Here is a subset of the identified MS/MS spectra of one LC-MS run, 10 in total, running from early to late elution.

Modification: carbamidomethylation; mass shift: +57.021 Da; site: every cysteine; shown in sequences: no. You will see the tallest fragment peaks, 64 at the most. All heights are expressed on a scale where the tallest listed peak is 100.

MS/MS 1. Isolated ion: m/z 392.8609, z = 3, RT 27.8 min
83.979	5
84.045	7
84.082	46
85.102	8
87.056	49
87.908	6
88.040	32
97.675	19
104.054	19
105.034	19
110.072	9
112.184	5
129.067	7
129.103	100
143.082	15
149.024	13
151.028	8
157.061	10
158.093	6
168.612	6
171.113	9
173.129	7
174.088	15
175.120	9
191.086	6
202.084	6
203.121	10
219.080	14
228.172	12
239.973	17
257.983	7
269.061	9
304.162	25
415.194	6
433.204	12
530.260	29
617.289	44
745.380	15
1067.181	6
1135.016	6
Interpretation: NSMVKSPEER (0.99)
Calculated monoisotopic mass: 1175.5605 Da; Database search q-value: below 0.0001
Fragment annotation: 87.056 = a1, 84.082 = imm. K-NH3, 617.289 = y5, 530.260 = y4, 304.162 = y2, 104.054 = imm. M, 745.380 = y6, 174.088 = a2, 433.204 = y3, 175.120 = y1, 84.045 = imm. E-H2O, 415.194 = y3-H2O, 158.093 = y1-NH3, 202.084 = b2

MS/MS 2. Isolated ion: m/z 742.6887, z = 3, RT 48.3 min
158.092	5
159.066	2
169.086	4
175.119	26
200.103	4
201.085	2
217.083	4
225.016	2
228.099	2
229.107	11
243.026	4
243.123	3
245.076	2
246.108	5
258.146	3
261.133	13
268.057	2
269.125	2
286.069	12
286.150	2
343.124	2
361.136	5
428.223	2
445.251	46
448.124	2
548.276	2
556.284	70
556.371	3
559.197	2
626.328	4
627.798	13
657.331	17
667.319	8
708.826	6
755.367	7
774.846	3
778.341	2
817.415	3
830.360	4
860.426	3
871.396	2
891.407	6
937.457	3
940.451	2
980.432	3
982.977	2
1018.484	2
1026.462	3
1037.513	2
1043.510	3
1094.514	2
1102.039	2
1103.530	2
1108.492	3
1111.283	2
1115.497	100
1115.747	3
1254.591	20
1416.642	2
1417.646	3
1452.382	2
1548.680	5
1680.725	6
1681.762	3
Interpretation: SGTDESPRLGDGPGSRPDAAQR (0.90)
Calculated monoisotopic mass: 2225.0421 Da; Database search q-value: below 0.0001
Fragment annotation: 1115.497 = b11, 556.284 = y11 2+, 445.251 = y4, 175.119 = y1, 657.331 = y6, 891.407 = b18 2+, 158.092 = y1-NH3, 361.136 = b4, 246.108 = b3, 200.103 = int. AQ, 830.360 = b8, 217.083 = int. TD, 860.426 = y17-NH3 2+, 940.451 = y9-NH3, 245.076 = int. DE, 228.099 = b3-H2O, 1037.513 = y10-NH3, 559.197 = b6-H2O, 343.124 = b4-H2O, 428.223 = y4-NH3, 286.150 = y2-NH3

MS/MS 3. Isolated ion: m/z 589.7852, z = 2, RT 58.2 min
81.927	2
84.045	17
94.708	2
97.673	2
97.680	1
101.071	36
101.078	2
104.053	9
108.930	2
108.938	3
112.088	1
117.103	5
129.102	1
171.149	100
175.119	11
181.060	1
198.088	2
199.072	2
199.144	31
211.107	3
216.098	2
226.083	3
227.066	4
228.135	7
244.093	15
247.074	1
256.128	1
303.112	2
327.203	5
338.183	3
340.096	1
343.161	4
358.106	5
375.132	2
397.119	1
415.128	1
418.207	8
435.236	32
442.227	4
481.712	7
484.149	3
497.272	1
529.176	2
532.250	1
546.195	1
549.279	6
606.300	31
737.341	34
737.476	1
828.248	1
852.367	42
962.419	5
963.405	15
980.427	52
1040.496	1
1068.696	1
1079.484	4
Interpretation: VVQDMGNPYR (0.99)
Calculated monoisotopic mass: 1177.5550 Da; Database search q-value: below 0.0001
Fragment annotation: 171.149 = a2, 980.427 = y8, 852.367 = y7, 101.071 = imm. Q, 737.341 = y6, 435.236 = y3, 199.144 = b2, 606.300 = y5, 84.045 = imm. Q-NH3, 244.093 = int. QD, 963.405 = y8-NH3, 175.119 = y1, 104.053 = imm. M, 418.207 = y3-NH3, 228.135 = int. VQ, 481.712 = y8-H2O 2+, 549.279 = y4, 962.419 = y8-H2O, 327.203 = b3, 442.227 = b4, 343.161 = int. VQD, 338.183 = y2, 375.132 = int. QDM, 303.112 = int. MGN, 216.098 = int. QD-CO, 247.074 = int. DM, 532.250 = y4-NH3, 112.088 = imm. R-NH3

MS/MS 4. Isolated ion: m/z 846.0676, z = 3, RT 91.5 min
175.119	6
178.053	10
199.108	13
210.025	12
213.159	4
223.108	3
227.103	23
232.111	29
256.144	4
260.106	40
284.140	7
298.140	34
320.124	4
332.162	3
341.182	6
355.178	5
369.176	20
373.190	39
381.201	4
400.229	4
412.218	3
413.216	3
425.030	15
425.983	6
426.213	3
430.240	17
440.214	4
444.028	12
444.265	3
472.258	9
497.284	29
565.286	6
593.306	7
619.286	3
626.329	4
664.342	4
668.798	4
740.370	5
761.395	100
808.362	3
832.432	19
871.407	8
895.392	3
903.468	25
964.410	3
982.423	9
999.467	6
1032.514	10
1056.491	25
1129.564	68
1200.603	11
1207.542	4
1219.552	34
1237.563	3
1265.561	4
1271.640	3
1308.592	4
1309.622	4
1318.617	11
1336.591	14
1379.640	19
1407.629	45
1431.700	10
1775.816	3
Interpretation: SSYTGERNSPWAAPEAAPAYPSAR (0.99)
Calculated monoisotopic mass: 2535.1779 Da; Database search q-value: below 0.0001
Fragment annotation: 761.395 = y7, 1129.564 = y11, 1407.629 = b13, 298.140 = int. APE, 903.468 = y9, 227.103 = int. PE, 369.176 = int. AAPE, 1379.640 = a13, 832.432 = y8, 430.240 = y4, 1336.591 = b12, 199.108 = int. PE-CO, 1200.603 = y12, 1032.514 = y10, 982.423 = b9, 284.140 = int. PW, 593.306 = y5, 175.119 = y1, 565.286 = y11 2+, 355.178 = int. PWA, 381.201 = y7 2+, 664.342 = y6, 668.798 = b12 2+, 1265.561 = b11, 256.144 = int. PW-CO, 1308.592 = a12, 320.124 = b3-H2O, 332.162 = int. PAY, 1271.640 = y13, 808.362 = b15-H2O 2+, 413.216 = y4-NH3, 1237.563 = a11, 426.213 = int. PWAA, 895.392 = b8, 964.410 = b9-H2O

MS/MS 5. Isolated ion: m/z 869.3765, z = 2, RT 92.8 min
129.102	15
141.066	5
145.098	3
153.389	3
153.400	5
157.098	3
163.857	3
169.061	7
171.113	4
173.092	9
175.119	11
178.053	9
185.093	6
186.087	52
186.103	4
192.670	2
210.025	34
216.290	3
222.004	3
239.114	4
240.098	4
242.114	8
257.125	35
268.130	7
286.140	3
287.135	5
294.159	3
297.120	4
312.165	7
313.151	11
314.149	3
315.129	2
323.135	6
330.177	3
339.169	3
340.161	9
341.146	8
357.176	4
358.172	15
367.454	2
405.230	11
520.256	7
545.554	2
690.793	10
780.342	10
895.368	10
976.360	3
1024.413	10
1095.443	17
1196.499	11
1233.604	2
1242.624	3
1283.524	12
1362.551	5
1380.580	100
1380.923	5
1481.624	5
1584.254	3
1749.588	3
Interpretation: ANATPSTAEDMEDVMR (0.99)
Calculated monoisotopic mass: 1736.7345 Da; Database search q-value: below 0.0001
Fragment annotation: 1380.580 = y12, 186.087 = b2, 257.125 = b3, 1095.443 = y9, 358.172 = b4, 1283.524 = y11, 405.230 = y3, 175.119 = y1, 1196.499 = y10, 1024.413 = y8, 895.368 = y7, 780.342 = y6, 690.793 = y12 2+, 173.092 = int. AT, 340.161 = b4-H2O, 341.146 = b4-NH3, 268.130 = int. TPS-H2O, 169.061 = b2-NH3, 520.256 = y4, 185.093 = int. PS, 287.135 = int. NAT, 1481.624 = y13, 357.176 = int. ATPS, 239.114 = b3-H2O, 240.098 = b3-NH3, 145.098 = int. AT-CO, 157.098 = int. PS-CO, 286.140 = int. TPS, 330.177 = a4

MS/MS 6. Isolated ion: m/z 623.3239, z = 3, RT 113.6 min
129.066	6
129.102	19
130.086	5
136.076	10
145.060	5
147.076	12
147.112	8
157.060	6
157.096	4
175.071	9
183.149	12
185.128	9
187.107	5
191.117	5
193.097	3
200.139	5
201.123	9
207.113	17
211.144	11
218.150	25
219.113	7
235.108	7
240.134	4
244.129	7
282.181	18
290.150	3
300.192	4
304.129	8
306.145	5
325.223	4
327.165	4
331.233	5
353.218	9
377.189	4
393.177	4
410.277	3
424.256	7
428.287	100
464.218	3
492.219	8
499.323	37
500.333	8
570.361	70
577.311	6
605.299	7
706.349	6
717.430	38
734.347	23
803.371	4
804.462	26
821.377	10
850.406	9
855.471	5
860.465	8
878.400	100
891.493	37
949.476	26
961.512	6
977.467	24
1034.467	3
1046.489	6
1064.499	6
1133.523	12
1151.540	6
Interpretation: GYRDIESGVSSFAAPLAK (0.99)
Calculated monoisotopic mass: 1866.9476 Da; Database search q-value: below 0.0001
Fragment annotation: 878.400 = b8, 428.287 = y4, 570.361 = y6, 717.430 = y7, 891.493 = y9, 499.323 = y5, 949.476 = a9, 804.462 = y8, 218.150 = y2, 977.467 = b9, 734.347 = b6, 129.102 = y1-H2O, 282.181 = int. APL, 207.113 = int. SF-CO, 1133.523 = b11-H2O, 147.076 = int. SS-CO, 183.149 = int. PL-CO, 211.144 = int. PL, 821.377 = b7, 136.076 = imm. Y, 353.218 = int. AAPL, 185.128 = int. LA, 201.123 = y2-NH3, 175.071 = int. SS, 850.406 = a8, 147.112 = y1, 492.219 = b4, 244.129 = int. SGV, 605.299 = b5, 219.113 = int. FA, 235.108 = int. SF, 577.311 = a5, 157.060 = int. SS-H2O, 1151.540 = b11, 706.349 = a6, 1064.499 = b10, 1046.489 = b10-H2O, 200.139 = y2-H2O, 130.086 = y1-NH3, 187.107 = int. VS, 306.145 = int. SFA, 331.233 = y3, 145.060 = int. SG, 191.117 = int. FA-CO, 393.177 = int. SSFA, 803.371 = b7-H2O, 377.189 = b3, 240.134 = int. AAP, 157.096 = int. GV, 193.097 = a2, 410.277 = y4-H2O, 290.150 = int. FAA

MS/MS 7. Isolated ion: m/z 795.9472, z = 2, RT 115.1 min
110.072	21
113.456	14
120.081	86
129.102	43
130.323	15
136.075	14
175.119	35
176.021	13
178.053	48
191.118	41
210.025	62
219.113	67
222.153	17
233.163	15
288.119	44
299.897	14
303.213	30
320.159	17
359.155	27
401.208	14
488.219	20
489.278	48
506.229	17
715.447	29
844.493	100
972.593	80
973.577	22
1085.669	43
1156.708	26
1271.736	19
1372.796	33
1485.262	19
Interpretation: FATDALKELLGERK (0.99)
Calculated monoisotopic mass: 1589.8777 Da; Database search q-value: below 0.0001
Fragment annotation: 844.493 = y7, 120.081 = imm. F, 972.593 = y8, 219.113 = b2, 489.278 = y4, 288.119 = int. ATD, 1085.669 = y9, 129.102 = y1-H2O, 191.118 = a2, 1372.796 = y12, 303.213 = y2, 715.447 = y6, 359.155 = int. ATDA, 1156.708 = y10, 488.219 = b5-H2O, 1271.736 = y11, 320.159 = b3, 506.229 = b5

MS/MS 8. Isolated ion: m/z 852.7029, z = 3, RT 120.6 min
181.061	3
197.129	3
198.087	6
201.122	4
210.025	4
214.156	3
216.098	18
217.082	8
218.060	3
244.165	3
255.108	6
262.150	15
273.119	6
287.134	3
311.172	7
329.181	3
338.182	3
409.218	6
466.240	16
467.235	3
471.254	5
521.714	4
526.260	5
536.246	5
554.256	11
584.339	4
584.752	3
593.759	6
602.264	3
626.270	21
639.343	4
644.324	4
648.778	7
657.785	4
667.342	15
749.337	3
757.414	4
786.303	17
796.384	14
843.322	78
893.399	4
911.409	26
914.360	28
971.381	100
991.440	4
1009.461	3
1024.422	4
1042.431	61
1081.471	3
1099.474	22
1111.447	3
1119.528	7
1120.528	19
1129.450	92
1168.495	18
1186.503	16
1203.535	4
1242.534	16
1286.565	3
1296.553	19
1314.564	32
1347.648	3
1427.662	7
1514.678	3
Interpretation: TDLSHIEDMGSQISAGAGCCGFSR (0.99)
Calculated monoisotopic mass: 2555.0839 Da; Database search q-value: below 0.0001
Fragment annotation: 971.381 = y9, 1129.450 = y11, 843.322 = y7, 1314.564 = b12, 914.360 = y8, 911.409 = b8, 1099.474 = b10, 626.270 = y5, 1296.553 = b12-H2O, 1168.495 = b11-H2O, 216.098 = int. SQ, 786.303 = y6, 1186.503 = b11, 466.240 = y4, 1242.534 = y12, 262.150 = y2, 667.342 = b6, 796.384 = b7, 554.256 = b5, 217.082 = b2, 648.778 = b12-H2O 2+, 311.172 = int. SQI-H2O, 273.119 = int. GSQ, 593.759 = b11 2+, 255.108 = int. GSQ-H2O, 198.087 = int. SQ-H2O, 409.218 = y3, 536.246 = b5-H2O, 521.714 = y10 2+, 201.122 = int. LS, 657.785 = b12 2+, 639.343 = a6, 893.399 = b8-H2O, 584.752 = b11-H2O 2+, 1111.447 = y11-H2O, 329.181 = int. SQI, 1081.471 = b10-H2O, 287.134 = int. SAGA, 749.337 = b14-NH3 2+, 218.060 = int. GC, 1514.678 = b14, 1286.565 = a12
Probable co-eluting peptide: LDKNIPWYFSTYR, charge 2, m/z 851.93; its peaks: 338.182 = y2, 471.254 = b4, 526.260 = y4, 584.339 = b5, 1119.528 = y8

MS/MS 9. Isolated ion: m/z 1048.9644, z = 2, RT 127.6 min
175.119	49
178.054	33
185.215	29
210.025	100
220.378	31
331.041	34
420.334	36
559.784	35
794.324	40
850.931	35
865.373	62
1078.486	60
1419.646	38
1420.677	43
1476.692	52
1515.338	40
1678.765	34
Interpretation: VADGDYGPLMNVACAEVCR (0.90)
Calculated monoisotopic mass: 2095.9125 Da; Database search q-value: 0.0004
Fragment annotation: 865.373 = y7, 1078.486 = y9, 1476.692 = y13, 175.119 = y1, 794.324 = y6, 1419.646 = y12

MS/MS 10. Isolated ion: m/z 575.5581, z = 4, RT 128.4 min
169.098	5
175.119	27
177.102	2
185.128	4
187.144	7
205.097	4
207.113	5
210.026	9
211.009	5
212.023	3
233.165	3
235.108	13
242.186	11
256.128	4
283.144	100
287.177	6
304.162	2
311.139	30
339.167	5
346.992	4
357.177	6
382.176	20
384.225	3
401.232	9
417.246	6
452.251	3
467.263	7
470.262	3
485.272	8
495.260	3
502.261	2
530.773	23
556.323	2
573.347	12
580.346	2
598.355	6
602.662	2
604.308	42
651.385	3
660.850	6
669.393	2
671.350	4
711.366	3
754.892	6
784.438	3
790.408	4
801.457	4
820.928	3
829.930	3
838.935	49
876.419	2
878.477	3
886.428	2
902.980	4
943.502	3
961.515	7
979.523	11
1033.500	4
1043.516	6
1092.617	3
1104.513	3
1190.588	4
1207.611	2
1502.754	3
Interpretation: FYAIKPASTIFGSDLDRLER (0.99)
Calculated monoisotopic mass: 2298.2008 Da; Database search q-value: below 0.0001
Fragment annotation: 283.144 = a2, 838.935 = y15 2+, 604.308 = y10 2+, 311.139 = b2, 175.119 = y1, 530.773 = y9 2+, 382.176 = b3, 235.108 = int. YA, 573.347 = y4, 979.523 = b9, 242.186 = int. IK, 401.232 = y6 2+, 467.263 = a4, 961.515 = b9-H2O, 357.177 = int. PAST, 287.177 = y4 2+, 660.850 = y11 2+, 417.246 = y3, 1043.516 = y9-NH3, 754.892 = y13 2+, 169.098 = int. PA, 207.113 = int. YA-CO, 256.128 = int. PAS, 902.980 = y16 2+, 790.408 = y14 2+, 1190.588 = y10-NH3, 205.097 = int. FG, 801.457 = y6, 185.128 = int. AI, 671.350 = y5-NH3, 495.260 = b4, 829.930 = y15-H2O 2+, 1092.617 = b10, 470.262 = int. PASTI, 384.225 = int. KPAS, 878.477 = b8, 784.438 = y6-NH3, 556.323 = y4-NH3, 177.102 = int. FG-CO, 502.261 = y8 2+, 304.162 = y2, 1207.611 = y10

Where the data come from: Organisms in this study: Leishmania tarentolae and Trypanosoma cruzi cruzi. Digested with trypsin. Mass spectrometer: Q Exactive. Fragmentation method: HCD.